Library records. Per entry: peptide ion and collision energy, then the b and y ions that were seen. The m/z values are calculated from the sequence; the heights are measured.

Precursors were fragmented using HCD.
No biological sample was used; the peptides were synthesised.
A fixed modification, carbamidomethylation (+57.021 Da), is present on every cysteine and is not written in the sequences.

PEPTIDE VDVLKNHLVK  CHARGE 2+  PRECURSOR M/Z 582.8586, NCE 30
147.113|780 (y1)
215.103|590 (b2)
246.181|340 (y2)
314.171|540 (b3)
359.265|170 (y3)
369.735|50 (y6^2+)
426.277|220 (y7^2+)
427.255|70 (b4)
475.811|1000 (y8^2+)
496.324|580 (y4)
533.324|820 (y9^2+)
669.393|130 (b6)
738.462|850 (y6)
806.452|170 (b7)
851.546|820 (y7)
919.536|480 (b8)
950.615|420 (y8)
1018.604|500 (b9)
1065.641|390 (y9)

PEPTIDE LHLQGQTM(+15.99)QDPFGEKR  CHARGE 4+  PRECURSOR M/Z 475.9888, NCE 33
175.119|200 (y1)
245.143|40 (y4^2+)
251.150|700 (b2)
275.161|70 (b5^2+)
303.214|280 (y2)
318.677|60 (y5^2+)
364.234|310 (b3)
367.203|1000 (y6^2+)
375.178|10 (y9^3+)
389.714|20 (b7^2+)
408.861|30 (y10^3+)
424.717|130 (y7^2+)
463.232|10 (b8^2+)
488.746|110 (y8^2+)
489.278|560 (y4)
492.293|180 (b4)
549.314|140 (b5)
562.264|140 (y9^2+)
576.279|30 (b15^3+)
612.788|110 (y10^2+)
636.346|270 (y5)
677.373|140 (b6)
705.328|10 (y12^2+)
733.399|870 (y6)
778.421|30 (b7)
848.426|110 (y7)
976.485|80 (y8)

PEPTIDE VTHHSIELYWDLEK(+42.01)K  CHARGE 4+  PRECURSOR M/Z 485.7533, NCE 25
147.113|80 (y1)
201.123|150 (b2)
280.176|230 (y4^2+)
317.218|400 (y2)
337.690|60 (y5^2+)
338.182|50 (b3)
402.704|230 (b7^2+)
422.880|90 (b10^3+)
430.729|50 (y6^2+)
446.261|670 (y3)
459.246|1000 (b8^2+)
460.247|80 (y10^3+)
475.241|20 (b4)
540.777|830 (b9^2+)
559.345|730 (y4)
562.273|10 (b5)
633.817|130 (b10^2+)
674.372|780 (y5)
691.330|530 (b11^2+)
804.400|240 (b7)
860.451|80 (y6)
917.484|560 (b8)
1080.547|190 (b9)

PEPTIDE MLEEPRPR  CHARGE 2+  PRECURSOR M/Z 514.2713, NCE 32
175.119|190 (y1)
245.132|260 (b2)
263.166|1000 (y4^2+)
272.172|180 (y2)
327.688|260 (y5^2+)
374.174|130 (b3)
392.209|130 (y6^2+)
428.273|20 (y3)
448.751|280 (y7^2+)
503.217|50 (b4)
525.326|390 (y4)
654.368|80 (y5)
756.371|80 (b6)
783.411|260 (y6)
853.424|50 (b7)
896.495|70 (y7)

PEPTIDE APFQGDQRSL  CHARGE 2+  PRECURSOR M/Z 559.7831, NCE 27
132.102|30 (y1)
169.097|300 (b2)
219.134|30 (y2)
316.166|130 (b3)
375.235|40 (y3)
402.204|40 (y7^2+)
444.224|120 (b4)
450.720|40 (b8^2+)
475.738|170 (y8^2+)
494.236|80 (b9^2+)
503.294|330 (y4)
524.265|1000 (y9^2+)
616.273|120 (b6)
618.321|80 (y5)
675.342|780 (y6)
803.401|540 (y7)
950.469|670 (y8)
1047.522|30 (y9)